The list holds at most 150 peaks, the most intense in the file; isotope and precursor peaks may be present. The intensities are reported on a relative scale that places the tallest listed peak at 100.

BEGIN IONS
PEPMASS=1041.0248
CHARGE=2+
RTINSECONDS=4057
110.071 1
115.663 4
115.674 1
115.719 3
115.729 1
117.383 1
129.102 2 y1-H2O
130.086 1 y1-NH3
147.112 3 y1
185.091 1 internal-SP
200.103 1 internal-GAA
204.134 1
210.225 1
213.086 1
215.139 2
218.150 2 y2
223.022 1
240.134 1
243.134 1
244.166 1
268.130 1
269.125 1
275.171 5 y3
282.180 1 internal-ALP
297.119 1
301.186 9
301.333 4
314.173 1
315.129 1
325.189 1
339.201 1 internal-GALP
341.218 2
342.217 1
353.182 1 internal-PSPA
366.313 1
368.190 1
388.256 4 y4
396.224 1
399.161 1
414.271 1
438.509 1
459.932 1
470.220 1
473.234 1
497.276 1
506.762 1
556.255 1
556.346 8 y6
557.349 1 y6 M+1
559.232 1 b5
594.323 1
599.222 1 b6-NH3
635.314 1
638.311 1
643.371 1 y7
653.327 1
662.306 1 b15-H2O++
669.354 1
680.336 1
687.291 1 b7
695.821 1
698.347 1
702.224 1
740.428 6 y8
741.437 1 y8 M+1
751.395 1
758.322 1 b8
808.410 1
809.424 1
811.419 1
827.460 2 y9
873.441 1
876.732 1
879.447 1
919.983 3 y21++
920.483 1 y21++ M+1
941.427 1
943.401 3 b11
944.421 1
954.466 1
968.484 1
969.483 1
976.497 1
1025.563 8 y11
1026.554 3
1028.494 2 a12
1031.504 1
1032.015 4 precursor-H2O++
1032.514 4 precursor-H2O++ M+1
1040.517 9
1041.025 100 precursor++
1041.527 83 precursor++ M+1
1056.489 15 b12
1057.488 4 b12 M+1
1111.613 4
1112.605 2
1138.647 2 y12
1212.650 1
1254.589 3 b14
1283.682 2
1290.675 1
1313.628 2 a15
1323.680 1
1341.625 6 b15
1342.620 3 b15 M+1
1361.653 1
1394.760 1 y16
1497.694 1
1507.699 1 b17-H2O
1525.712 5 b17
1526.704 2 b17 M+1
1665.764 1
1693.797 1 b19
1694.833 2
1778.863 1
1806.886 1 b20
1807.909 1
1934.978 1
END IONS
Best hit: (+42.01)-AECGRGAAGGALPTSPSPALGAK, probability 99%
Mods: acetylation on the N-terminus
Elemental formula: C87H145N27O30S
Precursor error: -1.0 ppm
Matched intensity: 75%
Backbone bonds with an ion: 14 of 22
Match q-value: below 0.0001
Protein: Inactive phospholipase C-like protein 2 (Plcl2, Q8K394)
Protein positions: 2-24
Measured neutral mass: 2080.035 Da
Order not shown by the fragments: A1-E2, C3-R5, G6-A7, G9-A11, P13-T14, P18-A19

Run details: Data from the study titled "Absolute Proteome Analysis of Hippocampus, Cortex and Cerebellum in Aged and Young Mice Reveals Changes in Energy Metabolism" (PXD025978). The sample was obtained from Mus musculus. Sample details: strain: C57BL/10J; extract: SDS lysate, MED FASP LysC and trypsin digest. Enzymatic digestion was performed using trypsin. Run on Q Exactive HF, fragmented with HCD.